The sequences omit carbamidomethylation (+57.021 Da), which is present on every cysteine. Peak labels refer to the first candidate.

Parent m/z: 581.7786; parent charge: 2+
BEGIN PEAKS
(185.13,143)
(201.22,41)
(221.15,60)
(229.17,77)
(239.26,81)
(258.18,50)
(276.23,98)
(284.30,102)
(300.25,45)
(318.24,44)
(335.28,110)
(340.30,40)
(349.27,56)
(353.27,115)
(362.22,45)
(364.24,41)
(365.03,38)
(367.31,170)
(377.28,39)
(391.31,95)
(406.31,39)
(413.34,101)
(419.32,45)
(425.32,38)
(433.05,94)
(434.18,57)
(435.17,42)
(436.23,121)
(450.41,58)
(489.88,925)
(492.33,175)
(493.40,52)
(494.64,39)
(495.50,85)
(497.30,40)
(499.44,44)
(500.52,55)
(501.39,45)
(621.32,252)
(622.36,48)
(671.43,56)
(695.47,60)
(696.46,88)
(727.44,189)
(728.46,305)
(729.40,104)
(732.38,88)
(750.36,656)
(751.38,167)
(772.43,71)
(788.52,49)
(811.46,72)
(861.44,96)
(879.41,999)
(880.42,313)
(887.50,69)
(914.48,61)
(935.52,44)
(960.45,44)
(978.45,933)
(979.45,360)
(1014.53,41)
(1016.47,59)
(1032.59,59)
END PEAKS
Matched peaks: 879.41 y7, 978.45 y8, 489.88 y8++, 750.36 y6, 979.45 y8 isotope, 880.42 y7 isotope, 621.32 y5, 492.33 y4, 751.38 y6 isotope, 185.13 b2, 284.30 b3, 413.34 b4, 276.23 y2, 861.44 y7-H2O, 391.31 y3, 732.38 y6-H2O, 772.43 b7, 887.50 b8, 1016.47 b9, 671.43 b6, 493.40 y4 isotope, 258.18 y2-H2O, 622.36 y5 isotope, 960.45 y8-H2O
Top hit: ALVEEETDEK
Conf.: confident
Not ruled out: n/a
Modified residues: none; Molecular formula: C48H79N11O22; Monoisotopic mass: 1161.5401 Da; Precursor error: +2.2 ppm; Backbone bonds with an ion: 8 of 9; Measured neutral mass: 1161.543 Da

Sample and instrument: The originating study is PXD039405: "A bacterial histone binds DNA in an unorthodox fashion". Conditions of this sample: organism: Bdellovibrio bacteriovorus; material: cells; extract: sucrose gradient top fraction (soluble cytosolic proteins); method: LTQ Orbitrap Velos, CID, 120 min stepped gradient. Protein digestion was performed with trypsin. Precursors were fragmented using CID. Fragment tolerance: 0.5 m/z.